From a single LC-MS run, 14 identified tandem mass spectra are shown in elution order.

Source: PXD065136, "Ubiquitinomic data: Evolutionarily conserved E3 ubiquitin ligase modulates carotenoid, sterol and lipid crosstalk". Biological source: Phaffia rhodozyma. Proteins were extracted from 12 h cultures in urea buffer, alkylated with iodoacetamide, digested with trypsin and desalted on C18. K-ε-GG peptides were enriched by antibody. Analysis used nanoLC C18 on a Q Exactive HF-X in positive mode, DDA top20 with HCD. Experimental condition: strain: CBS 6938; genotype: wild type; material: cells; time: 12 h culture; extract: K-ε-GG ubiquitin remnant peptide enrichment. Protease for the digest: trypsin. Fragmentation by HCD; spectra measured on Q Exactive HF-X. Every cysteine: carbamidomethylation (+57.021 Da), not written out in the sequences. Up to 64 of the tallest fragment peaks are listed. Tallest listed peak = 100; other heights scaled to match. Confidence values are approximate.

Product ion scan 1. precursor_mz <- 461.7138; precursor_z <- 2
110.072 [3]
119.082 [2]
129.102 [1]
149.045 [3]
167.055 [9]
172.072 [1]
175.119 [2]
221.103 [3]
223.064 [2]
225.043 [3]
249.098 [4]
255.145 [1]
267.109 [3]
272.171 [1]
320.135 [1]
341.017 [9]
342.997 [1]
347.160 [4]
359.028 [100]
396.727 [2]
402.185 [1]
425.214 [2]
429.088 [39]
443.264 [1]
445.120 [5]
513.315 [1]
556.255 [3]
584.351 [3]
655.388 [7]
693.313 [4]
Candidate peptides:
1. TQHMSYR, probability 90%
Bond coverage: 4 of 6 | Order not fixed by the main ion series: T1-Q2, S5-Y6
Marked peaks: {"693.313": "y5+", "347.160": "y5++", "556.255": "y4+", "110.072": "imm H", "425.214": "y3+", "175.119": "y1+", "402.185": "y6-H2O++"}

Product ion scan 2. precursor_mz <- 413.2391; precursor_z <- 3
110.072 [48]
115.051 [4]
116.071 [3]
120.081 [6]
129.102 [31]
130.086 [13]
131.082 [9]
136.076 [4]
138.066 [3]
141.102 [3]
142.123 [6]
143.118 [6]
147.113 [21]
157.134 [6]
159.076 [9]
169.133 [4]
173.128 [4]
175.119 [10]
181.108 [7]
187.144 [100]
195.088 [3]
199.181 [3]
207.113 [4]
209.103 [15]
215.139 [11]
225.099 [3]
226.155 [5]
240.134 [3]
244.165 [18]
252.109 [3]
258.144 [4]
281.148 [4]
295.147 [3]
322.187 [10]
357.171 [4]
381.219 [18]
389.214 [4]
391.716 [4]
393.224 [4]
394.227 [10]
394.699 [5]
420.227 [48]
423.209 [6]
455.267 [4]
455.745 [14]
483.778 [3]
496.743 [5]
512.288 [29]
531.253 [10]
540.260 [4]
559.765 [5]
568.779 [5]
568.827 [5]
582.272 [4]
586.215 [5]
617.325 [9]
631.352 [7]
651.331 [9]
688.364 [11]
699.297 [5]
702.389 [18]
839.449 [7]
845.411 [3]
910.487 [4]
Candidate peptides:
1. TILAHAK[GG]NQK, probability 99%
Bond coverage: 8 of 9 | Order not fixed by the main ion series: N8-Q9
Marked peaks: {"187.144": "a2+", "110.072": "imm H", "420.227": "y6++", "129.102": "y1-H2O+", "512.288": "y8++", "147.113": "y1+", "702.389": "y5+", "209.103": "int(AH)", "455.745": "y7++", "130.086": "y1-NH3+", "215.139": "b2+", "322.187": "int(LAH)", "631.352": "y4+", "839.449": "y6+", "181.108": "int(AH-CO)", "568.827": "y9++", "389.214": "y3+", "393.224": "int(LAHA)", "258.144": "y2-NH3+", "910.487": "y7+"}

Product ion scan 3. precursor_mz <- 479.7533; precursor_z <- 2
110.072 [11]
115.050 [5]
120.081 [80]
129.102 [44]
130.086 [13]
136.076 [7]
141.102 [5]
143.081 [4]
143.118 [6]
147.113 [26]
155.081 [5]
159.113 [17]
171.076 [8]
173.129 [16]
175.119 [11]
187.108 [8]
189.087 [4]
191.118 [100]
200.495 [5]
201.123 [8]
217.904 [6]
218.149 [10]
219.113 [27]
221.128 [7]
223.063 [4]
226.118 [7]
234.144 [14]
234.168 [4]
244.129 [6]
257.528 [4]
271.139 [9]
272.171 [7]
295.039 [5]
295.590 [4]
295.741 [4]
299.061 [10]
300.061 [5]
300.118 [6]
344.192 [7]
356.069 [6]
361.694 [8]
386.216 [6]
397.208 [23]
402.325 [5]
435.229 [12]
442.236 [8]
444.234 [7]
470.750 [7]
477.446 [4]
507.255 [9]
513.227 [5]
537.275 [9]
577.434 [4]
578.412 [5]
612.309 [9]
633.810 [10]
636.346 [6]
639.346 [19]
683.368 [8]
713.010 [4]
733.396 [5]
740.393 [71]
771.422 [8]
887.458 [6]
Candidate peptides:
1. AFTK[GG]YSK, probability 99%
Bond coverage: 6 of 6 | Order not fixed by the main ion series: none
Marked peaks: {"191.118": "a2+", "120.081": "imm F", "740.393": "y5+", "129.102": "y1-H2O+", "219.113": "b2+", "147.113": "y1+", "397.208": "y3+", "639.346": "y4+", "234.144": "y2+", "130.086": "y1-NH3+", "435.229": "y6-H2O++", "507.255": "int(TK[GG]Y)", "361.694": "y5-H2O++", "136.076": "imm Y", "470.750": "precursor-H2O++", "444.234": "y6++", "344.192": "int(TK[GG])", "887.458": "y6+"}

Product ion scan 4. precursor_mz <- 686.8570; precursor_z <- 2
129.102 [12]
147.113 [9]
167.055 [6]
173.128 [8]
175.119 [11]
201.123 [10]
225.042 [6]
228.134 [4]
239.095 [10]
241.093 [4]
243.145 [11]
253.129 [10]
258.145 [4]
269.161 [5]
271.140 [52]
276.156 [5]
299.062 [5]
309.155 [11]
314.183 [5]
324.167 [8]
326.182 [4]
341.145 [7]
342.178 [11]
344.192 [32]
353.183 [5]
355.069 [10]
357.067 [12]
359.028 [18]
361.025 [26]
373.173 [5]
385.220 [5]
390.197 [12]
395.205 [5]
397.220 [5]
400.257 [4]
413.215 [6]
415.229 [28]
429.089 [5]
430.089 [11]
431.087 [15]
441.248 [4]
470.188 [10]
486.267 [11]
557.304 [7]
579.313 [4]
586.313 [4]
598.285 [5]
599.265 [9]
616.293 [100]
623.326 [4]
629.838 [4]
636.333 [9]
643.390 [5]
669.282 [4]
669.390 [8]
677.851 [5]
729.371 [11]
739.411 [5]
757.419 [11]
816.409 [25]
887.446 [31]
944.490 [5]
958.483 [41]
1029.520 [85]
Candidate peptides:
1. TK[GG]AAASLPENEK, probability 99%
Bond coverage: 10 of 11 | Order not fixed by the main ion series: P8-E9
Marked peaks: {"616.293": "y5+", "1029.520": "y10+", "958.483": "y9+", "344.192": "b2+", "887.446": "y8+", "415.229": "b3+", "816.409": "y7+", "390.197": "y3+", "129.102": "y1-H2O+", "486.267": "b4+", "757.419": "b7+", "729.371": "y6+", "470.188": "int(PENE)", "201.123": "int(SL)", "599.265": "y5-NH3+", "636.333": "y11++", "147.113": "y1+", "173.128": "int(SL-CO)", "341.145": "int(PEN)", "557.304": "b5+", "397.220": "b3-H2O+", "314.183": "int(K[GG]A)", "677.851": "precursor-H2O++", "373.173": "y3-NH3+", "385.220": "int(K[GG]AA)", "598.285": "y5-H2O+", "276.156": "y2+", "739.411": "b7-H2O+", "258.145": "y2-H2O+", "326.182": "b2-H2O+"}

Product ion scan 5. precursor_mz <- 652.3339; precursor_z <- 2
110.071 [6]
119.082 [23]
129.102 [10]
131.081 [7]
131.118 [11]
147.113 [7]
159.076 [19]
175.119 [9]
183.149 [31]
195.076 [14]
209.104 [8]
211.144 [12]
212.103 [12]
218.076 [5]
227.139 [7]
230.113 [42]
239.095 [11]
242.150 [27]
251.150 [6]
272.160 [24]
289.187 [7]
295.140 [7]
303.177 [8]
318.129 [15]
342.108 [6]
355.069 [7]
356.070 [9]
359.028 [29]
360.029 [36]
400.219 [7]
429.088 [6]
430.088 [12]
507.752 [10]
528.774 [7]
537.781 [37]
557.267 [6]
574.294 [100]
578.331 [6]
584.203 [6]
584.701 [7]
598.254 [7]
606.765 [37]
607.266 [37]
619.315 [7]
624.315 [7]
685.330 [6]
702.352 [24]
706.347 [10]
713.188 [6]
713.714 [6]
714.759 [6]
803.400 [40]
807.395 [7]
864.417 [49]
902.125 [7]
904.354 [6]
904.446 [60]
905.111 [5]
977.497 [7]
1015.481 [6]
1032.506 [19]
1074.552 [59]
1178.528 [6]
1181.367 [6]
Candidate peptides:
1. SALQTTQPSSQR, probability 99%
Bond coverage: 8 of 11 | Order not fixed by the main ion series: S1-A2, P8-S10
Marked peaks: {"574.294": "y5+", "904.446": "y8+", "803.400": "y7+", "272.160": "b3+", "702.352": "y6+", "1032.506": "y9+", "159.076": "b2+", "507.752": "y9-H2O++", "175.119": "y1+", "303.177": "y2+", "400.219": "b4+", "131.081": "a2+", "685.330": "y6-NH3+", "1015.481": "y9-NH3+", "557.267": "y5-NH3+"}

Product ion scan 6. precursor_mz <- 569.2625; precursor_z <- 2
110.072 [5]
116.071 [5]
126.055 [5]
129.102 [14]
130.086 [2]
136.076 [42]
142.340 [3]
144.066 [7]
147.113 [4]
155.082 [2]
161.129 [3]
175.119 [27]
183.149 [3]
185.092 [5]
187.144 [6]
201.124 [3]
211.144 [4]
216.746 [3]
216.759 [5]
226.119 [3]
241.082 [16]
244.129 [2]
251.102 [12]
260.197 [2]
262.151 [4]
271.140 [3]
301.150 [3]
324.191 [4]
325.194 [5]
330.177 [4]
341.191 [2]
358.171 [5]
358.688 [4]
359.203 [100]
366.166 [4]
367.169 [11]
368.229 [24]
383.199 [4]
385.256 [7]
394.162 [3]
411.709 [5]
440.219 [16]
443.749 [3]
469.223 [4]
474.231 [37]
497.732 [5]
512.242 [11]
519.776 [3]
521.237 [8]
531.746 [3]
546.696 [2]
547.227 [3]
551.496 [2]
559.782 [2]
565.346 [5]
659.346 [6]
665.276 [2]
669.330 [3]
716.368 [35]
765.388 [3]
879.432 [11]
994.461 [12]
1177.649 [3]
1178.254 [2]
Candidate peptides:
1. [Acetyl]-TDYK[GG]DPSR, probability 99%
Bond coverage: 7 of 7 | Order not fixed by the main ion series: none
Marked peaks: {"359.203": "y3+", "136.076": "imm Y", "474.231": "y4+", "716.368": "y5+", "175.119": "y1+", "440.219": "y6++", "241.082": "b2-H2O+", "994.461": "y7+", "879.432": "y6+", "521.237": "int(DYK[GG])", "144.066": "b1+", "185.092": "int(PS)", "116.071": "a1+", "358.171": "int(K[GG]D)", "497.732": "y7++", "330.177": "int(K[GG]D-CO)", "358.688": "y5++", "262.151": "y2+", "394.162": "a3+", "341.191": "y3-H2O+"}

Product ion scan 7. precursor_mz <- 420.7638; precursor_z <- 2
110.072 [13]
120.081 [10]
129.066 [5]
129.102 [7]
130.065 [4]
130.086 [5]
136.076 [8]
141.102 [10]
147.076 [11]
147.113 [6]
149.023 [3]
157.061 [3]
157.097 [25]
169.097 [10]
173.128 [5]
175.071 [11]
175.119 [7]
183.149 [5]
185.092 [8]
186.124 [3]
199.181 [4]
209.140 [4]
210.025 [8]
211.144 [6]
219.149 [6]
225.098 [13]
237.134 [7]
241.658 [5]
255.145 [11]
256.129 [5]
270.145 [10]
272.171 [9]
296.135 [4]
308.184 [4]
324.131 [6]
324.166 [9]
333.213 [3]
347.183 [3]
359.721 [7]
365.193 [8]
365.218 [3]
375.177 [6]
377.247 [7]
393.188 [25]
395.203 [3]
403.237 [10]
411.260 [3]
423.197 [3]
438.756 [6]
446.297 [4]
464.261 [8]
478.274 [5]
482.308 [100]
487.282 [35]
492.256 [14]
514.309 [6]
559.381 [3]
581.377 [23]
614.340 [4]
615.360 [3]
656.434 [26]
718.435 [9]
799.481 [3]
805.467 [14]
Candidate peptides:
1. SPPLLSVK, probability 90%
Bond coverage: 6 of 7 | Order not fixed by the main ion series: S6-V7
Marked peaks: {"656.434": "y6+", "157.097": "a2+", "185.092": "b2+", "377.247": "y7++", "129.102": "y1-H2O+", "147.113": "y1+", "130.086": "y1-NH3+", "446.297": "y4+", "333.213": "y3+", "559.381": "y5+"}
Apparently also in the isolation window: SSIPASHVPLPR (3+, m/z 420.91): b2+ 175.071, y1+ 175.119, y2+ 272.171, y4+ 482.308, y5+ 581.377, y6+ 718.435, y7+ 805.467

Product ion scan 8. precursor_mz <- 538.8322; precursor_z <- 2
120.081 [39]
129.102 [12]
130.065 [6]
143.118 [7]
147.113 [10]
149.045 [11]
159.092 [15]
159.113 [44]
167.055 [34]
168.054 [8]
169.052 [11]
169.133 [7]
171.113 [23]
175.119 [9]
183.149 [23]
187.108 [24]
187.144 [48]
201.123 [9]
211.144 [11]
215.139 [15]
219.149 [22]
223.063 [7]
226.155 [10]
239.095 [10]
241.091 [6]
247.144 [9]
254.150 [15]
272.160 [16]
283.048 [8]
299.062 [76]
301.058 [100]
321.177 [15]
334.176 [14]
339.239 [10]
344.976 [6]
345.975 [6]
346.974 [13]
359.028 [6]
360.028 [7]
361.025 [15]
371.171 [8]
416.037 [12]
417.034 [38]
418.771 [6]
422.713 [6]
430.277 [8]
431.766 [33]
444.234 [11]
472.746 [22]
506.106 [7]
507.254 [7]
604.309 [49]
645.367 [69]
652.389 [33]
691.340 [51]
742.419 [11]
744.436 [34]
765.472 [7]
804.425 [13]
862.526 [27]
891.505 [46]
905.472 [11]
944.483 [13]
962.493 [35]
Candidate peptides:
1. TLPILLNHR, probability 90%
Bond coverage: 3 of 8 | Order not fixed by the main ion series: T1-L2, P3-I4, L5-H8
Marked peaks: {"187.144": "a2+", "431.766": "y7++", "652.389": "y5+", "862.526": "y7+", "215.139": "b2+", "175.119": "y1+"}
Apparently also in the isolation window: IGTLSPWSSK (2+, m/z 538.29): y1+ 147.113, b2+ 171.113, b3+ 272.160, y3+ 321.177, y4+ 507.254, y5+ 604.309, y6+ 691.340, y7+ 804.425, y8+ 905.472, y9+ 962.493

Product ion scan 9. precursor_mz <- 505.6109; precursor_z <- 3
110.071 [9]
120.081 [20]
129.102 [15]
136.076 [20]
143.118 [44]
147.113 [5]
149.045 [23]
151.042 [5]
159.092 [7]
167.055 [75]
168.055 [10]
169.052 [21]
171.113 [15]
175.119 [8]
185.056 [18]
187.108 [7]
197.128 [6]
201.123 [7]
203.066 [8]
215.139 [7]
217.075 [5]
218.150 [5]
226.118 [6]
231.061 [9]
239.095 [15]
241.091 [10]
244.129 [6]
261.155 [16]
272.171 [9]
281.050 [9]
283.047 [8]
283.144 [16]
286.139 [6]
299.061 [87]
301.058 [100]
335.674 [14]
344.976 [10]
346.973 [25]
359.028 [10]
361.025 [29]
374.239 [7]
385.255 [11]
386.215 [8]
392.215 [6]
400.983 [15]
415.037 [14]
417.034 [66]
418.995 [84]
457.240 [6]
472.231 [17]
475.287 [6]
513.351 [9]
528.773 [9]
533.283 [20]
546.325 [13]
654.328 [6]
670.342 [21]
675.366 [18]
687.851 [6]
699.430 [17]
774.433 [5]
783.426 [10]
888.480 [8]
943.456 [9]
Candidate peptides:
1. AVDVK[GG]NVEATLGGK, probability 90%
Bond coverage: 10 of 13 | Order not fixed by the main ion series: A1-V2, V4-K5
Marked peaks: {"143.118": "a2+", "675.366": "y7+", "261.155": "y3+", "129.102": "y1-H2O+", "171.113": "b2+", "546.325": "y6+", "888.480": "y9+", "187.108": "y2-NH3+", "374.239": "y4+", "244.129": "y3-NH3+", "286.139": "b3+", "475.287": "y5+", "774.433": "y8+", "147.113": "y1+"}

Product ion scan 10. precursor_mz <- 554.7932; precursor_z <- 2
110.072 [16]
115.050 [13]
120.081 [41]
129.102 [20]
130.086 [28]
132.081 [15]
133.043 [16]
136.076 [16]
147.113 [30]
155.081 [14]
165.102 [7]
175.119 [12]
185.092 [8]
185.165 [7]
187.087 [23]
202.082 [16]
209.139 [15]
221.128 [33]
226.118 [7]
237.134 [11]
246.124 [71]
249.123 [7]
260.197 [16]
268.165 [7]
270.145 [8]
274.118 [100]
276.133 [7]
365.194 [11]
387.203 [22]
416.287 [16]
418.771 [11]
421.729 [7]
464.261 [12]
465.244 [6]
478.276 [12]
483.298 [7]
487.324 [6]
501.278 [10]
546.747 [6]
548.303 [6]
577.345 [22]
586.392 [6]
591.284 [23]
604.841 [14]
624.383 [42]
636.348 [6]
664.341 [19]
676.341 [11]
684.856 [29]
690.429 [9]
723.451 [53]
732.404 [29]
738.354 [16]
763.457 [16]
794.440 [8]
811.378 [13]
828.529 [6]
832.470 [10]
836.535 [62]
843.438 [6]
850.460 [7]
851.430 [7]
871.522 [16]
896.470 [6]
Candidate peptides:
1. TFQPGLFNGK, probability 90%
Bond coverage: 4 of 9 | Order not fixed by the main ion series: T1-F2, P4-L6, F7-G9
Marked peaks: {"120.081": "imm F", "221.128": "a2+", "147.113": "y1+", "732.404": "y7+", "130.086": "y1-NH3+", "129.102": "y1-H2O+", "249.123": "b2+", "843.438": "y8-NH3+", "465.244": "y4+"}
Apparently also in the isolation window: SWLVAHGVIK (2+, m/z 555.33): y2+ 260.197, b2+ 274.118, b3+ 387.203, y4+ 416.287, y6+ 624.383, y7+ 723.451, y8+ 836.535, b8+ 850.460

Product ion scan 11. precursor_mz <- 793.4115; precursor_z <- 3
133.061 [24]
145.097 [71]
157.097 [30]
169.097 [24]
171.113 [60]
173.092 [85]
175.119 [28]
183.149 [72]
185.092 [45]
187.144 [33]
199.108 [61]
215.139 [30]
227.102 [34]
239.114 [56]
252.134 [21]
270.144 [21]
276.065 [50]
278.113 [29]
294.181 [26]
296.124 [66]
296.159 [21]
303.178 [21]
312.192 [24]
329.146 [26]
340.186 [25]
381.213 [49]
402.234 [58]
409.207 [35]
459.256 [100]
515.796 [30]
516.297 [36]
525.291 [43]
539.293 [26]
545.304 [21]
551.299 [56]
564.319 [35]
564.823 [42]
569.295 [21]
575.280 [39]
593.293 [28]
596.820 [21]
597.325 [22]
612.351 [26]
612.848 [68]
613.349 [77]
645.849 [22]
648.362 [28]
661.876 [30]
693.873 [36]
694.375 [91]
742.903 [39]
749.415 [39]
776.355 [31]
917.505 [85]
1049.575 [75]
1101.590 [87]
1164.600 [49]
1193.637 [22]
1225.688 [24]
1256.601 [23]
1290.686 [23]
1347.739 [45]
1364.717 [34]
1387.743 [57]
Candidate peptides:
1. TASSPEITGAVSIDPTAQIHPSAK, probability 90%
Bond coverage: 6 of 23 | Order not fixed by the main ion series: T1-A2, S3-V11, S12-I13, P15-I19, P21-K24
Marked peaks: {"173.092": "b2+", "1049.575": "y10+", "145.097": "a2+", "402.234": "y4+", "1164.600": "y11+", "525.291": "y10++", "1364.717": "y13+", "329.146": "b4-H2O+", "539.293": "y5+"}

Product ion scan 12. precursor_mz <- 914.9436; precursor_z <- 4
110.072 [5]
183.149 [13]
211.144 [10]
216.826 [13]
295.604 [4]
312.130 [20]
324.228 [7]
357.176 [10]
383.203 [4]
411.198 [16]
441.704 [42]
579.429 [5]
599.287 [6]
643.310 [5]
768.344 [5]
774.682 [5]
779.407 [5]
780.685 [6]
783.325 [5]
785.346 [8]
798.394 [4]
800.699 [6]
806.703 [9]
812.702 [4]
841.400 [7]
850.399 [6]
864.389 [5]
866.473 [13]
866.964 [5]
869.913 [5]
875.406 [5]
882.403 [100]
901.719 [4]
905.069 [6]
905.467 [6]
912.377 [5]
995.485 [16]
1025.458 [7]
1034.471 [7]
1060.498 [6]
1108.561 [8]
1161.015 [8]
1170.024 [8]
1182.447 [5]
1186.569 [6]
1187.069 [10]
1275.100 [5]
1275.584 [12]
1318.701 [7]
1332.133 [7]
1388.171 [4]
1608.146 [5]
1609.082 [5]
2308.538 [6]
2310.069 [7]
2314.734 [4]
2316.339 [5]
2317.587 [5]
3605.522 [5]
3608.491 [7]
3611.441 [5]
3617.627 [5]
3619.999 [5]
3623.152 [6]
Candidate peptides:
1. SSHVSGGSGSSLK[GG]AGSIDSHDPSSPILLPGEGYTMK, probability 90%
Bond coverage: 11 of 35 | Order not fixed by the main ion series: S1-H3, S5-K13, A14-D21, P22-S24, G30-E31, G32-K36
Marked peaks: {"882.403": "y8+", "441.704": "y8++", "312.130": "b3+", "411.198": "b4+", "995.485": "y9+", "183.149": "int(PI-CO)", "211.144": "int(PI)", "1187.069": "y23++ isotope", "1161.015": "b24-H2O++", "1108.561": "y10+", "1170.024": "b24++", "785.346": "y7+", "1025.458": "b12-H2O+", "324.228": "int(PIL)", "1034.471": "b21++", "1318.701": "y12+", "850.399": "b26+++", "599.287": "y5+", "1186.569": "y23++", "1275.100": "b26++", "864.389": "y8-H2O+", "110.072": "imm H", "643.310": "b13++", "912.377": "b11-H2O+", "812.702": "b25+++", "798.394": "b17-H2O++", "1388.171": "b28++", "383.203": "a4+"}

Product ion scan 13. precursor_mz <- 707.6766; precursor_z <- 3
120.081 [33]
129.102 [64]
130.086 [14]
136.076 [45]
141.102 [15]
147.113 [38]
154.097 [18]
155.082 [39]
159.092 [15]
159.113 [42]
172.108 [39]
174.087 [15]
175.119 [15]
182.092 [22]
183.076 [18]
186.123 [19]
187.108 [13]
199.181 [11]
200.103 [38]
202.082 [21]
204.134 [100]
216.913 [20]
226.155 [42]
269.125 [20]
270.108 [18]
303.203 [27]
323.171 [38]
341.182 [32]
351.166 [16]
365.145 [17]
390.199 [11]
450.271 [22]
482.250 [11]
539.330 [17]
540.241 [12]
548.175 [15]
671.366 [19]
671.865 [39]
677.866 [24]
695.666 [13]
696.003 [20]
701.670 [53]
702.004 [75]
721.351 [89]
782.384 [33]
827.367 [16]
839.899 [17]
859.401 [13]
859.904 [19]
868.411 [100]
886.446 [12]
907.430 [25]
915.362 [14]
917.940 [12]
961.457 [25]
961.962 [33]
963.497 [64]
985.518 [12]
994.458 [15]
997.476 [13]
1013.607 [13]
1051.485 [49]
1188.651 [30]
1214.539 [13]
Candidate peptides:
1. QASVGDCNTPKPGLMDFVGK, probability 99%
Bond coverage: 11 of 19 | Order not fixed by the main ion series: Q1-A2, C7-T9, P10-K11, P12-D16
Marked peaks: {"868.411": "y16++", "204.134": "y2+", "702.004": "precursor-NH3+++", "129.102": "y1-H2O+", "963.497": "y9+", "701.670": "precursor-H2O+++", "226.155": "int(PK)", "172.108": "a2+", "155.082": "int(PG)", "147.113": "y1+", "200.103": "b2+", "961.962": "y18++ isotope", "782.384": "y14++", "120.081": "imm F", "1188.651": "y11+", "303.203": "y3+", "961.457": "y18++", "450.271": "y4+", "182.092": "b2-H2O+", "269.125": "b3-H2O+", "859.904": "y16-NH3++", "186.123": "y2-H2O+", "270.108": "b3-NH3+", "183.076": "b2-NH3+", "839.899": "y15++", "827.367": "b16-H2O++", "130.086": "y1-NH3+", "915.362": "b9-H2O+", "859.401": "y16-H2O++", "187.108": "y2-NH3+", "540.241": "b6-H2O+", "917.940": "y17++", "482.250": "y9++"}
Apparently also in the isolation window: NSYGSWPSFGEGK (2+, m/z 708.32): b2+ 202.082, b3+ 365.145, y4+ 390.199, y7+ 721.351, y8+ 907.430, y9+ 994.458, y10+ 1051.485

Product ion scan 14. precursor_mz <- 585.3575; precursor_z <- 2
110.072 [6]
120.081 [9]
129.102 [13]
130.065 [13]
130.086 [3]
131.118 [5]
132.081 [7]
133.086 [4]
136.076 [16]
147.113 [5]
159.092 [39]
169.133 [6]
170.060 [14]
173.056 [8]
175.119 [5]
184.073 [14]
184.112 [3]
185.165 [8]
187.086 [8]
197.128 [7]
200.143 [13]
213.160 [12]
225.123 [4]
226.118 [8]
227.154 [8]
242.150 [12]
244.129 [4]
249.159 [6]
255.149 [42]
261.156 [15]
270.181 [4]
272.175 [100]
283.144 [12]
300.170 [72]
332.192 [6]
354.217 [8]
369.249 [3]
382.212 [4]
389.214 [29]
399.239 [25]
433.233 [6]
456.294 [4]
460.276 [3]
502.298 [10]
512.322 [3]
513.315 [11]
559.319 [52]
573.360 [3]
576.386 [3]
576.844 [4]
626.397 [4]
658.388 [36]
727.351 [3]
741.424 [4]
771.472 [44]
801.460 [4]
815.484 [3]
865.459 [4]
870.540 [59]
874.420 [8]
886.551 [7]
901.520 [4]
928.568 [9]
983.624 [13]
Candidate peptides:
1. WLVLVGIGANK, probability 99%
Bond coverage: 10 of 10 | Order not fixed by the main ion series: none
Marked peaks: {"272.175": "a2+", "300.170": "b2+", "870.540": "y9+", "559.319": "y6+", "771.472": "y8+", "159.092": "imm W", "658.388": "y7+", "389.214": "y4+", "399.239": "b3+", "261.156": "y2+", "983.624": "y10+", "129.102": "y1-H2O+", "242.150": "int(IGA)", "213.160": "int(LV)", "502.298": "y5+", "185.165": "int(LV-CO)", "332.192": "y3+", "147.113": "y1+", "270.181": "int(LVG)", "576.844": "precursor-NH3++", "244.129": "y2-NH3+", "369.249": "int(VLVG)", "130.086": "y1-NH3+", "512.322": "b4+"}